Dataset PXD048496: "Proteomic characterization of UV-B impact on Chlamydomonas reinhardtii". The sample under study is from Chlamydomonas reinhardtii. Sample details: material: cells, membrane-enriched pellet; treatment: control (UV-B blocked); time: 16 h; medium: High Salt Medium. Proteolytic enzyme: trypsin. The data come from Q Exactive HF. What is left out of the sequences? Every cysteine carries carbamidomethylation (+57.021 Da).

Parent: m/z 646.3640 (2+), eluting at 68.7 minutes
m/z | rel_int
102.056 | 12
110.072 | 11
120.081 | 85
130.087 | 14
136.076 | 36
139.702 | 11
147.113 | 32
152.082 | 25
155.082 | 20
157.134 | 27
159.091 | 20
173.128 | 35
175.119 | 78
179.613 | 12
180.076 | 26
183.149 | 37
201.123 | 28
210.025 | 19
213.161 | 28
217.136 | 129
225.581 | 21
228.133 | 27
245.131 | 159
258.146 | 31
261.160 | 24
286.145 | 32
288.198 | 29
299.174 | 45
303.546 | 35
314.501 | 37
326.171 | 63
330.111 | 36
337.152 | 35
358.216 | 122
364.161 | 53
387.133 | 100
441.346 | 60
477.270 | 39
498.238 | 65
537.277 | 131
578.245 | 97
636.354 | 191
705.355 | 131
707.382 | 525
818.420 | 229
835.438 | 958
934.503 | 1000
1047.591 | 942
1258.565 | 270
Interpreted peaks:
- 934.503: y8
- 835.438: y7
- 1047.591: y9
- 707.382: y6
- 818.420: y7-17
- 245.131: b2
- 537.277: y4
- 217.136: a2
- 358.216: b3
- 120.081: Imm-F
- 175.119: y1
- 258.146: int(AVS)
- 213.161: int(LV)
- 228.133: int(VQ)
Putative peptide: MLLVQAVSQFR
Posterior probability: 0.99
PTMs: none
Chemical formula: C58H98N16O15S
Calculated mass: 1290.7118 Da
Precursor mass error: +1.3 ppm
Matched intensity: 72%
Cleavages seen: 6 of 10
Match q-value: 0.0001
Protein: Uncharacterized protein (CHLRE_10g452450v5, A0A2K3DB95)
Location: 940-950
Residues whose order the peaks leave open: M1-L2, A6-V7, S8-F10